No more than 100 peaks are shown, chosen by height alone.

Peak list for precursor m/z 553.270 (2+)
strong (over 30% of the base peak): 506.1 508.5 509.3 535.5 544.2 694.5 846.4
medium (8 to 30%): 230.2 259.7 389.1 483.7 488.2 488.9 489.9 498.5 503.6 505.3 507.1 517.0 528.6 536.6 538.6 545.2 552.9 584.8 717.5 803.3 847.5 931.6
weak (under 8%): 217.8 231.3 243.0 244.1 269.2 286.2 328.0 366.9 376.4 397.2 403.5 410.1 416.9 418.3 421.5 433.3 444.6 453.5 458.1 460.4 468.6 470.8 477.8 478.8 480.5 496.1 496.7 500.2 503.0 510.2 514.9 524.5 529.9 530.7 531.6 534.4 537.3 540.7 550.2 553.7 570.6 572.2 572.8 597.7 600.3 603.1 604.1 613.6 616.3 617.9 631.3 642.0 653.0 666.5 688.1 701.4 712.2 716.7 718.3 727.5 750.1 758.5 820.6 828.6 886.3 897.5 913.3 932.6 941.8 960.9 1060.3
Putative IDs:
#1 MQETINGNAK (0.95)
PTMs: none; Formula: C44H76N14O17S; Theoretical neutral mass: 1104.5234 Da; Intensity explained: 25%; Backbone bonds with an ion: 3 of 9; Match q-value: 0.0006; Source protein: NADH-quinone oxidoreductase subunit C (Defa_03110, A0ABQ0E543); Organism: Desulfovibrio falkowii; Neutral mass: 1104.525 Da; Residues the ladder does not order: E3-T4, I5-K10
What each peak is:
616.3,y(6)
846.4,y(8) +ET
488.2,y(9)²⁺ +Q
243.0,b(2)-NH3
389.1,b(3) or y(4)
717.5,y(7) or b(6)
544.2,prec-H2O²⁺
847.5,y(8) isotope

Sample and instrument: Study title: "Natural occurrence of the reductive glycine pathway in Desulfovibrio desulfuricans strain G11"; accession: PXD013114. In terms of species, the sample is from Desulfovibrio falkowii. The sample: strain: G11 (DSM 7057); material: cells; medium: heterotrophic (acetate/H2/CO2/sulphate); time: late exponential phase. Digestion was done with trypsin. Acquired on LTQ Orbitrap with CID. Fragment tolerance: 0.5 m/z.